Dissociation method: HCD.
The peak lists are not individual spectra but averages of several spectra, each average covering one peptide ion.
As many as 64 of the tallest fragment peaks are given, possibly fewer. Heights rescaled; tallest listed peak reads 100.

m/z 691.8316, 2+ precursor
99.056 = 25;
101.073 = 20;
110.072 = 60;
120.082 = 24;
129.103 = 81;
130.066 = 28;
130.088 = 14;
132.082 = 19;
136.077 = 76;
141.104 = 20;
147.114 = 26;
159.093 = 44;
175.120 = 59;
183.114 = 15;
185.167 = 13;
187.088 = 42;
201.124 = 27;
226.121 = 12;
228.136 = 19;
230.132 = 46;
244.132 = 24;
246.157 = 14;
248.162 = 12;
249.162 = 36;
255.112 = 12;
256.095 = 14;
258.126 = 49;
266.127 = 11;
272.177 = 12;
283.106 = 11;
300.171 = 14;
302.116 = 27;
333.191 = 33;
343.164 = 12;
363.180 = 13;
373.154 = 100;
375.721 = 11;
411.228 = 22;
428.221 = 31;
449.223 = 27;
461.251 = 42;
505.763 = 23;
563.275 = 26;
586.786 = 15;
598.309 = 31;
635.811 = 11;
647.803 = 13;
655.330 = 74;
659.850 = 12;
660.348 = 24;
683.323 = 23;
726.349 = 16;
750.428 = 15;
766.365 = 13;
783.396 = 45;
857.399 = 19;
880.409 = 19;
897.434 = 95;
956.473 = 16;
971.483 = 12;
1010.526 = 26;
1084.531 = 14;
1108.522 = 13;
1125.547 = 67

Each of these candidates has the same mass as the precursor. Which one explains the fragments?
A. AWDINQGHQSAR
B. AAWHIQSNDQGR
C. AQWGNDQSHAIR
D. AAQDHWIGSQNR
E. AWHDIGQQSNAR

Option A.

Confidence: 99%
Ion assignments:
101.073: immonium Q
110.072: immonium H
159.093: immonium W
175.120: y1
228.136: internal IN
230.132: a2
246.157: y2
258.126: b2
266.127: internal HQ
302.116: internal WD
333.191: y3
343.164: internal DIN
373.154: b3
449.223: y8²⁺
461.251: y4
505.763: y9²⁺
563.275: y10²⁺
598.309: y5
647.803: y11-NH3²⁺
655.330: y6
683.323: precursor-NH3²⁺
766.365: y7-NH3
783.396: y7
880.409: y8-NH3
897.434: y8
1010.526: y9
1108.522: y10-NH3
1125.547: y10